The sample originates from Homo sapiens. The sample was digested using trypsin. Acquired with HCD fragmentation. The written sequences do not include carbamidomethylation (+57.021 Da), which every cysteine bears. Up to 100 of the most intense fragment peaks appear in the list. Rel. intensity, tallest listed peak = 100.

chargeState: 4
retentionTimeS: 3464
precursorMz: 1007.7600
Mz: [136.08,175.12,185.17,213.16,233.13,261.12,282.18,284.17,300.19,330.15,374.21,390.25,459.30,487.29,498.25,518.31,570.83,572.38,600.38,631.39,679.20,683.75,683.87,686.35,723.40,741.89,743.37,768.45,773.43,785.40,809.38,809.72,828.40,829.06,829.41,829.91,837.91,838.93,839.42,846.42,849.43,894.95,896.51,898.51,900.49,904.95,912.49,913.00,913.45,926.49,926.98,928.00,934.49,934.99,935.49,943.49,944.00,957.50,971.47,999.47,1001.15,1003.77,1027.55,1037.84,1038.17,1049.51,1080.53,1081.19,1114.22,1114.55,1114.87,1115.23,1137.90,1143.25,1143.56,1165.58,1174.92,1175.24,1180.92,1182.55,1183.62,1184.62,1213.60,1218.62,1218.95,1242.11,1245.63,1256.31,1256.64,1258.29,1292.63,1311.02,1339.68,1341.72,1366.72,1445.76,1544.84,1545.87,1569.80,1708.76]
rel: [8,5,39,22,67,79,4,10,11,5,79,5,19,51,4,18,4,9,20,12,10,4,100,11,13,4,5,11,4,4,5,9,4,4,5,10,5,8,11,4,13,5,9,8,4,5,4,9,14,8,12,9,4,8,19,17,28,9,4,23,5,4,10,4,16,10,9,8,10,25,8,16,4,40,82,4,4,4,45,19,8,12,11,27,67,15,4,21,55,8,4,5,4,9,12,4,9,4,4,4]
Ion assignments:
mz,ion
175.12,y1
390.25,y3
518.31,y5
631.39,y6
768.45,y7
896.51,y8
1027.55,y9
570.83,y10++
1366.72,y12
683.87,y12++
913.45,y16++
999.47,y18++
743.37,y20+++
809.38,y22+++
1242.11,y23++
828.40,y23+++
1037.84,y28+++
1080.53,y29+++
1114.22,y30+++
1180.92,y32+++
1218.62,y33+++
1256.31,y34+++
261.12,b2
374.21,b3
487.29,b4
600.38,b5
723.40,b12++
1544.84,b13
900.49,b16++
904.95,y16-NH3++
898.51,b8-H2O
957.50,b17-NH3++
233.13,a2
459.30,a4
572.38,a5
330.15,PTM internal
136.08,imm Y
809.72,y22+++ isotope
1038.17,y28+++ isotope
1114.55,y30+++ isotope
1218.95,y33+++ isotope
1256.64,y34+++ isotope
Possible peptides:
- PYLLISTQIRMEVGPTMVGDEQSDPELMQHLGASKR picked at isotope +1 (prob. 90%)
Mods: none
Theoretical neutral mass: 4026.0013 Da
Intensity explained: 61%
Backbone bonds with an ion: 22 of 35
From protein: GTP cyclohydrolase 1 feedback regulatory protein (GCHFR, P30047)
Residues: 2-37
Species: Homo sapiens